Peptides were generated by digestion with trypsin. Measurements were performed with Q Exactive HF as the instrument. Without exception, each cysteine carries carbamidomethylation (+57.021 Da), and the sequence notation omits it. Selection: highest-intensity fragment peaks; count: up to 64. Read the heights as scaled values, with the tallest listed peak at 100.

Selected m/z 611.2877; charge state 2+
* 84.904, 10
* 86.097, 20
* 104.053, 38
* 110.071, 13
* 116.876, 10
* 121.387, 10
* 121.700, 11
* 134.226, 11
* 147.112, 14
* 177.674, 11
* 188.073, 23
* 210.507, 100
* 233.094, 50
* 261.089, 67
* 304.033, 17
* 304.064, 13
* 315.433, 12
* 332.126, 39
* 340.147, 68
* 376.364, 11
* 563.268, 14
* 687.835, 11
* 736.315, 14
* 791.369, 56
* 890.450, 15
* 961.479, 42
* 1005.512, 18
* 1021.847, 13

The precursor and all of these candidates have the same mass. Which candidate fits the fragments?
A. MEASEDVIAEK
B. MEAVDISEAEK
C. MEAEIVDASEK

Selected: B, MEAVDISEAEK.

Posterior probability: 99%
Peaks accounted for: 147.112 (y1) | 563.268 (y5) | 791.369 (y7) | 890.450 (y8) | 961.479 (y9) | 261.089 (b2) | 332.126 (b3) | 233.094 (a2) | 86.097 (imm. L/I) | 104.053 (imm. M)